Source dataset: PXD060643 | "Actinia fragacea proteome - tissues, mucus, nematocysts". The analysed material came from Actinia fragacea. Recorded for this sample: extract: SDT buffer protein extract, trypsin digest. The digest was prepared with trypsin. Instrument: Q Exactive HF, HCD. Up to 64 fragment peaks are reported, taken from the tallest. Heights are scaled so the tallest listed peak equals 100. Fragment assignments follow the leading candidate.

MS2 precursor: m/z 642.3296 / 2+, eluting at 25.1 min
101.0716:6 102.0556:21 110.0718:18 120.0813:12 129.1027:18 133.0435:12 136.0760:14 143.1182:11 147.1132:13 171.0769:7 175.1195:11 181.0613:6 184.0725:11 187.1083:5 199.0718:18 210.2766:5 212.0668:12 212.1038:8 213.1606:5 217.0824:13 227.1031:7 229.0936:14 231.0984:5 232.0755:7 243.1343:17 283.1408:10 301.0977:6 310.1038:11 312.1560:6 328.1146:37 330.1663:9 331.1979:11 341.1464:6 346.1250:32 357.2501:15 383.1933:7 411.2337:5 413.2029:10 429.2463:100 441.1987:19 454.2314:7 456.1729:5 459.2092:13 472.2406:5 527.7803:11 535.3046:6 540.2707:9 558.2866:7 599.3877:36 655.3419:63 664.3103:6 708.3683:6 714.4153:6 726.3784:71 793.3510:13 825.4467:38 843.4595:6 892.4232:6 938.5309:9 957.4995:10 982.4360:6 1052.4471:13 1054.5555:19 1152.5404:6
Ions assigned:
  101.0716 imm(Q)
  102.0556 a(1)
  129.1027 y(1)-H2O
  147.1132 y(1)
  199.0718 b(2)-H2O
  213.1606 internal-LV
  217.0824 b(2)
  227.1031 internal-PE
  243.1343 internal-EL
  283.1408 internal-PGQ
  312.1560 internal-SEL-H2O
  328.1146 b(3)-H2O
  330.1663 internal-SEL
  346.1250 b(3)
  411.2337 y(4)-H2O
  429.2463 y(4)
  441.1987 b(4)-H2O
  459.2092 b(4)
  540.2707 b(5)-H2O
  655.3419 y(6)
  825.4467 y(8)
  938.5309 y(9)
Proposed sequence: ESELVAPEPGQK (prob. 0.99)
Modified residues: none
Formula: C55H90N14O21
Theoretical neutral mass: 1282.6405 Da
Intensity explained: 50%
Bonds covered: 6 of 11
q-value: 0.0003
Measured neutral mass: 1282.645 Da
Cleavage: one end was not made by the enzyme